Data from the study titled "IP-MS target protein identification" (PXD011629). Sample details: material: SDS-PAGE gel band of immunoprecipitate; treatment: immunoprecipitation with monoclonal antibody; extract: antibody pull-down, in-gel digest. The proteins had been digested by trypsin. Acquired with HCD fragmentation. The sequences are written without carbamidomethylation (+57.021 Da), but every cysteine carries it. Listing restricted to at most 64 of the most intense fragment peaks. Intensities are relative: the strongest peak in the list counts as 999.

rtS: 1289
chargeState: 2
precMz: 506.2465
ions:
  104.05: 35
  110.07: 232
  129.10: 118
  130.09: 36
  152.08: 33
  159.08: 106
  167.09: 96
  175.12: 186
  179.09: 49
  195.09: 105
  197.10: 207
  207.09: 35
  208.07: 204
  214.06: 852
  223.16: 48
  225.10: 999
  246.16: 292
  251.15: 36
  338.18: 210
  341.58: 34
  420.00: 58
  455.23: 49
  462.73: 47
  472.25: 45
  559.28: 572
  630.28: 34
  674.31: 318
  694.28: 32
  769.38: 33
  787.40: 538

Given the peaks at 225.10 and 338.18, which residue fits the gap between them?
The step is 113.08; leucine or isoleucine (L/I) has residue mass 113.08 and matches it.

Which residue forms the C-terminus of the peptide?
R = arginine.

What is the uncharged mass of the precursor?
1010.478 Da. Working: subtract the proton mass 1.00728 from the m/z, then multiply by 2.

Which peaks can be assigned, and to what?
b(2) = 225.10; y(5) = 559.28; y(7) = 787.40; y(6) = 674.31; y(2) = 246.16; immonium H = 110.07; b(3) = 338.18; a(2) = 197.10; y(1) = 175.12; y(4)-NH3 = 455.23; HL-CO internal = 223.16; y(8)++ = 462.73; y(4) = 472.25; HL internal = 251.15; b(2)-H2O = 207.09; y(7)-H2O = 769.38

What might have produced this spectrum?
SHLDSPEAR (0.99)

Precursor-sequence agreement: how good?
From the calculated m/z, 506.2463, an error of +0.3 ppm follows.

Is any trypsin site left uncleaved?
No.